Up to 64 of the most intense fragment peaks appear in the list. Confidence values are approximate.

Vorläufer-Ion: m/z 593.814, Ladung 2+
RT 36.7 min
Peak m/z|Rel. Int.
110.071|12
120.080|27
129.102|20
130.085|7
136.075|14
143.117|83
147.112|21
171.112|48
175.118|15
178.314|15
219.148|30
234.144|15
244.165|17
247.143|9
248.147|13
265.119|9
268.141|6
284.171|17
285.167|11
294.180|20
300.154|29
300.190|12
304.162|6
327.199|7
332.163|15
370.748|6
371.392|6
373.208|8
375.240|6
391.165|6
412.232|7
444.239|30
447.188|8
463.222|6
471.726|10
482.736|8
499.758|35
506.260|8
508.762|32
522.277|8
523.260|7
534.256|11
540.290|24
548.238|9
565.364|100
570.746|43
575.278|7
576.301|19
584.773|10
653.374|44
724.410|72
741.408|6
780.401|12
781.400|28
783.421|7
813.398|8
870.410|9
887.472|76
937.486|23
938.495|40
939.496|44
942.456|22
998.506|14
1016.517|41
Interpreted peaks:
mz,ion
143.117,a2
887.472,y7
724.410,y6
171.112,b2
653.374,y5
1016.517,y8
499.758,y8-H2O++
508.762,y8++
444.239,y7++
300.154,b3
540.290,y4
147.112,y1
129.102,y1-H2O
284.171,y2
136.075,immonium Y
998.506,y8-H2O
110.071,immonium H
534.256,b5
506.260,a5
522.277,y4-H2O
412.232,y3
523.260,y4-NH3
130.085,y1-NH3
463.222,b4
Best match: GLEYALQQHK
Assignment confidence: 0.99
Mods: none
Calculated mass: 1185.6142 Da
Backbone bonds with an ion: 8 of 9
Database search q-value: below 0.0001
Cleavage: one end was not made by the enzyme
Residues whose order the peaks leave open: G1-L2

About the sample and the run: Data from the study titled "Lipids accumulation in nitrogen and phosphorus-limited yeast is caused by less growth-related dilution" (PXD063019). Species listed for the study: Yarrowia lipolytica and Rhodotorula toruloides. Proteins were subjected to digestion with trypsin. Fragmentation was done with HCD.